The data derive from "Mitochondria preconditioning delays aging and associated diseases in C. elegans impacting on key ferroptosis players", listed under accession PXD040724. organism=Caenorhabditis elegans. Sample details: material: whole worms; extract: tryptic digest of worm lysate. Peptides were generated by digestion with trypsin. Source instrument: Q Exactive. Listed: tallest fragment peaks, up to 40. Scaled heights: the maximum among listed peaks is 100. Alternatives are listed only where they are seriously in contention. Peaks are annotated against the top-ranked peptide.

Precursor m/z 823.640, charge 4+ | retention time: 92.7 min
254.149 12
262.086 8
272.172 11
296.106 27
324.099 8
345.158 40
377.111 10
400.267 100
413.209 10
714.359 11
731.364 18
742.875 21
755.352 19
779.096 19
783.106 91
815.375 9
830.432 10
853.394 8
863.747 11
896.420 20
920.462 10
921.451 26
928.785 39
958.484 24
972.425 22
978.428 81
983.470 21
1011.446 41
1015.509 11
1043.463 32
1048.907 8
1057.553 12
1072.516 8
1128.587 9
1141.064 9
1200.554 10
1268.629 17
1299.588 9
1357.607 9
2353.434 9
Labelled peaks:
y3 400.267
b9 1011.446
b3 345.158
y27+++ 928.785
C[+57.0215]Y-CO internal 296.106
y8 958.484
b19-H2O++ 972.425
y14++ 742.875
y26+++ 896.420
y6 731.364
y9 1057.553
PVG internal 254.149
y13++ 714.359
y7 830.432
y23+++ 815.375
y22++ 1141.064
y10 1128.587
y21++ 1072.516
C[+57.0215]Y internal 324.099
Interpretation: IAC[+57.0215]YPVGSYHN[+0.9840]PSFGGVGPSDAVQVESDPRK
Estimated confidence: likely
Not ruled out: IAC[+57.0215]YPVGSYHNPSFGGVGPSDAVQVESDPRK picked at isotope +1 [unlikely]
Measured neutral mass: 3290.531 Da